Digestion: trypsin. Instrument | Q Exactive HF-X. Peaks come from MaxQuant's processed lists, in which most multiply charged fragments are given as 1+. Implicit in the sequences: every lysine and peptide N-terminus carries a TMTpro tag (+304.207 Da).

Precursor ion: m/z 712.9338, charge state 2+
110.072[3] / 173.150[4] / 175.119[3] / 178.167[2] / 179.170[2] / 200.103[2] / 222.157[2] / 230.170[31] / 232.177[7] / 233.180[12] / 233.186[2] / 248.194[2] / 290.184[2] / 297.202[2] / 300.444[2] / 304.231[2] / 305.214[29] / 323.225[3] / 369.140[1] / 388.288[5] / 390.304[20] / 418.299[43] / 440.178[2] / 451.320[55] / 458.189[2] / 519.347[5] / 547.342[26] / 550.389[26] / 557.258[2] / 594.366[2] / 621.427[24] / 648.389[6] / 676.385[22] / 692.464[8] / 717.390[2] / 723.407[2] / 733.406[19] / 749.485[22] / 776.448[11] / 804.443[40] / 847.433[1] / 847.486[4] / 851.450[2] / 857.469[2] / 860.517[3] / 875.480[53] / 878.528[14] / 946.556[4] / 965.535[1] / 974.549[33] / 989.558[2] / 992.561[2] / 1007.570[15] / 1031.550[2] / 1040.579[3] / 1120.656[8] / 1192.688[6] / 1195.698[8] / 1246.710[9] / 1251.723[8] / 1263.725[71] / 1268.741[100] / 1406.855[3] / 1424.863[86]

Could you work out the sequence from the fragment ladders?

The precursor at m/z 712.9338 with charge 2+ has a neutral mass of 1423.853 Da.

Take water plus a proton (19.018) as the start and read the y series from the C-terminus:
y1 451.320: +432.302 = K(+304.21)
y2 550.389: +99.069 = V
y3 621.427: +71.038 = A
y4 692.464: +71.037 = A
y5 749.485: +57.021 = G
y6 878.528: +129.043 = E
y7 1007.570: +129.042 = E
From the last y ion to the intact peptide (MH+): 417.29 = L/I with the terminal +304.21

b ladder, read from the N-terminal end, beginning with a proton (1.007):
b1 418.299: +417.292 = L/I with the terminal +304.21
b2 547.342: +129.043 = E
b3 676.385: +129.043 = E
b4 733.406: +57.021 = G
b5 804.443: +71.037 = A
b6 875.480: +71.037 = A
b7 974.549: +99.069 = V
Beyond the last b ion, up to the whole peptide (MH+, less water): 432.30 = K(+304.21)

The peptide in the match is LEEGAAVK, at 1423.853 Da by calculation. The masses do not tell L from I, so that choice is not read from the ladders.

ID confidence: confident, 99%
Fragment ions: [(1424.863, "parent"), (451.320, "y1"), (875.480, "b6"), (418.299, "b1"), (804.443, "b5"), (974.549, "b7"), (305.214, "cleaved tag"), (547.342, "b2"), (550.389, "y2"), (621.427, "y3"), (749.485, "y5"), (676.385, "b3"), (390.304, "a1"), (733.406, "b4"), (1007.570, "y7"), (878.528, "y6"), (776.448, "a5"), (692.464, "y4"), (648.389, "a3"), (519.347, "a2"), (847.486, "a6"), (946.556, "a7"), (860.517, "y6-H2O"), (989.558, "y7-H2O"), (857.469, "b6-H2O"), (200.103, "int GAA")]